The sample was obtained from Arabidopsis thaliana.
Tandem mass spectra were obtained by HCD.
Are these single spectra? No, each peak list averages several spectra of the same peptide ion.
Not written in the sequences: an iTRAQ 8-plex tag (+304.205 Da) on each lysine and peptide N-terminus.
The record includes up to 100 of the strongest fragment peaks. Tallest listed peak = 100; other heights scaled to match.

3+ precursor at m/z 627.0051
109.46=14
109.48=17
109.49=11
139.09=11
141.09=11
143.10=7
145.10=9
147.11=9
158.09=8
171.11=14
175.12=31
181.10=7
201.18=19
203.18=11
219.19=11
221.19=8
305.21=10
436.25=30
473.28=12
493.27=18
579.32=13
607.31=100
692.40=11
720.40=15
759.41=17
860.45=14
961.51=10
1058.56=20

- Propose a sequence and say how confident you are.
  MGNITPTTGTQGQIR (very high)

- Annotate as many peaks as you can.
    175.12 y1
  473.28 y4
  759.41 y7
  860.45 y8
  961.51 y9
  1058.56 y10
  436.25 b1
  493.27 b2
  607.31 b3
  720.40 b4
  158.09 y1-NH3
  579.32 a3
  692.40 a4
  305.21 whole tag

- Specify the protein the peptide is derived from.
  Peroxidase 33 (PER33, P24101), residues 315 to 329 (not unique: other genes encoding it, 1).